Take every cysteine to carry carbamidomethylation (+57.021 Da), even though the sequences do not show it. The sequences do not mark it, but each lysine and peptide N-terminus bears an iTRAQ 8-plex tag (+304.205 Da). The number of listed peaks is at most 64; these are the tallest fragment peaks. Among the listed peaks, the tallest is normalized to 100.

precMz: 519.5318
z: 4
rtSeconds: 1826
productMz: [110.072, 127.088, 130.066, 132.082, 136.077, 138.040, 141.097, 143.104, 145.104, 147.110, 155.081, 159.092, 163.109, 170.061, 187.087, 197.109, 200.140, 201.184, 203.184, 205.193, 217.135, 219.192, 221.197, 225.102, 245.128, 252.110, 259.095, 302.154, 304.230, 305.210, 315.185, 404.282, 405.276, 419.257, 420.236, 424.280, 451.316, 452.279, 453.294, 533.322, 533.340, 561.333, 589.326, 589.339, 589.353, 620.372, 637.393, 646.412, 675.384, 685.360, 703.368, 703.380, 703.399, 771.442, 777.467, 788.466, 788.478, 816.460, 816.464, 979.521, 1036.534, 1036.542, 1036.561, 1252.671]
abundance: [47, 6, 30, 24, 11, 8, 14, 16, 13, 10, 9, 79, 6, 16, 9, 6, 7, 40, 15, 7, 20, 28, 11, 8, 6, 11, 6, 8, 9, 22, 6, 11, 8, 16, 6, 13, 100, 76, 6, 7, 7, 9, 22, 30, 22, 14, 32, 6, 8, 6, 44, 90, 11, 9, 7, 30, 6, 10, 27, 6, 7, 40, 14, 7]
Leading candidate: FHNIYGPFGTWK
Confidence: 0.99
Monoisotopic mass: 2074.1250 Da | Explained intensity: 51% | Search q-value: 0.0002 | Measured neutral mass: 2074.098 Da | Stretches of unproven order: G6-T10
Fragment annotation: 110.072 (Imm-H), 127.088 (int. GP-28), 136.077 (Imm-Y), 155.081 (int. GP), 159.092 (Imm-W), 245.128 (int. PF), 252.110 (int. HN), 305.210 (tag ion), 424.280 (a(1)), 451.316 (y(1)), 452.279 (b(1)), 589.339 (b(2)), 620.372 (y(2)-17), 637.393 (y(2)), 675.384 (a(3)), 703.380 (b(3)), 788.466 (a(4)), 816.464 (b(4)), 979.521 (b(5))

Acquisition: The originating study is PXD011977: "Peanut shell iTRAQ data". Sampled organism(s): Arachis hypogaea. Recorded for this sample: run type: fraction series; material: shell; extract: high-pH reversed-phase peptide fraction; itraq channels: mixed treatment conditions. Proteolysis: trypsin. Instrument = TripleTOF 5600.